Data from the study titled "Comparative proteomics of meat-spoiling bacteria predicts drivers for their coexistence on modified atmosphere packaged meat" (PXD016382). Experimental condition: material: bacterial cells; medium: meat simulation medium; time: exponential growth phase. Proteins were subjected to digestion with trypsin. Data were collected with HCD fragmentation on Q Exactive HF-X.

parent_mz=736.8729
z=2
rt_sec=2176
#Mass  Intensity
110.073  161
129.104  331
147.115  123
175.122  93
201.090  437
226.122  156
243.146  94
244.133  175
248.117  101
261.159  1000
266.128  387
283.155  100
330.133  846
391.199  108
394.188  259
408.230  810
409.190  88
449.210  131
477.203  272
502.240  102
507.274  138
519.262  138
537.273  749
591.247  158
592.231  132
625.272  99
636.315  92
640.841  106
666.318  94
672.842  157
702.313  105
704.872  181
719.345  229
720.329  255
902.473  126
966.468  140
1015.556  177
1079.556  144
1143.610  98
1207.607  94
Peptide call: GAHQLELVTDSM[+15.9949]R, secure
Mods: oxidation on M12
Molecular formula: C60H101N19O22S
Theoretical neutral mass: 1471.7089 Da
Mass error: +15.1 ppm
Share of listed intensity explained: 29%
Peaks accounted for:
imm(H) 110.073
y1 175.122
b3-H2O 248.117
b3 266.128
b4 394.188
y3 409.190
b5 507.274
y5 625.272
b6 636.315
y11-CH4SO^2 640.841
y11^2 672.842
parent-CH4SO^2 704.872
y8-CH4SO 902.473
y8 966.468
y9-CH4SO 1015.556
y9 1079.556
y10-CH4SO 1143.610
y10 1207.607